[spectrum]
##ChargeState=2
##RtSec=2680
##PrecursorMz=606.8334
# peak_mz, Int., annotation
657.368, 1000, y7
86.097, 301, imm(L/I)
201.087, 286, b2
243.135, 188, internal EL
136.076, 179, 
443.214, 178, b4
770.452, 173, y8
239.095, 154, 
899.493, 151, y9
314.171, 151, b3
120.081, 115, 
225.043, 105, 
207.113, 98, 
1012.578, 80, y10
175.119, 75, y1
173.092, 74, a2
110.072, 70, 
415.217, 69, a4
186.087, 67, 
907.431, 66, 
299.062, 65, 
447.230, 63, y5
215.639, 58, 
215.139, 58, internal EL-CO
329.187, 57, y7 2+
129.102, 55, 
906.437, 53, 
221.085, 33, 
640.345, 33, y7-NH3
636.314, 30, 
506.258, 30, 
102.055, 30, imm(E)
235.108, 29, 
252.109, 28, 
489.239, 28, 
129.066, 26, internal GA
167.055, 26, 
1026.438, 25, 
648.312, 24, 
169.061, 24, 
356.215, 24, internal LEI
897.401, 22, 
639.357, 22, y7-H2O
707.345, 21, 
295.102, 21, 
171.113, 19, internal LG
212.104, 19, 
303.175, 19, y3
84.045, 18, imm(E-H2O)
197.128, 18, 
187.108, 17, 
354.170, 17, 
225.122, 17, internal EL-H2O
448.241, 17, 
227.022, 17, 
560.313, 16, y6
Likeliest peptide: AELEIPLGSGAR
Reliability: 0.75
Not ruled out: AELELPLGSGAR, 0.20

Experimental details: The proteins were cleaved with trypsin. Acquisition was done on Q Exactive HF.